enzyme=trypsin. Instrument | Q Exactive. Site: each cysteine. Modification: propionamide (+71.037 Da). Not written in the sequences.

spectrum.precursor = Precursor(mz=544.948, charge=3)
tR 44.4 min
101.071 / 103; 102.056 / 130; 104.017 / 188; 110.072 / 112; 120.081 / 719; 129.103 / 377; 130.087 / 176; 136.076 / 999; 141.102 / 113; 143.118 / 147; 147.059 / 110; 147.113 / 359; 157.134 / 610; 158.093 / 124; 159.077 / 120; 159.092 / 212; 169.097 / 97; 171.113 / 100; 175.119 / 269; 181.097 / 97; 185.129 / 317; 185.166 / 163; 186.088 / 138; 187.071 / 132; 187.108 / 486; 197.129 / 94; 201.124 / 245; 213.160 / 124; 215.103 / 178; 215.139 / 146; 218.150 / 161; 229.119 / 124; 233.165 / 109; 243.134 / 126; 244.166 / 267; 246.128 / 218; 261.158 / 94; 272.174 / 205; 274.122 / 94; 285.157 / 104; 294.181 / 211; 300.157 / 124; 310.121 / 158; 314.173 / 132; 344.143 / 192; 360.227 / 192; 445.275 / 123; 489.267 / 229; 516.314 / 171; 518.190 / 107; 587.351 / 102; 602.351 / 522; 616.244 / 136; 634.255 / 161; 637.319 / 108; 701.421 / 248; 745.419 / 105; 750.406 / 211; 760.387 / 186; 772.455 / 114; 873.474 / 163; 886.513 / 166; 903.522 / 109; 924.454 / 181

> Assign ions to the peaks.
147.113 [y1 +K], 218.150 [y2 +A], 360.227 [y4 +AA], 489.267 [y5 +E], 602.351 [y6 +L], 701.421 [y7 +V], 772.455 [y8 +A], 274.122 [b2 +CV], 634.255 [b6], 129.103 [y1-H2O], 130.087 [y1-NH3], 201.124 [y2-NH3], 616.244 [b6-H2O], 147.059 [a1], 246.128 [a2], 285.157 [int. NAV], 314.173 [int. LEA], 102.056 [imm E]

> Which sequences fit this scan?
1. CVGTDSINAVLEAAAK (prob. 99%)

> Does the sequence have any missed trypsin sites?
No site was missed.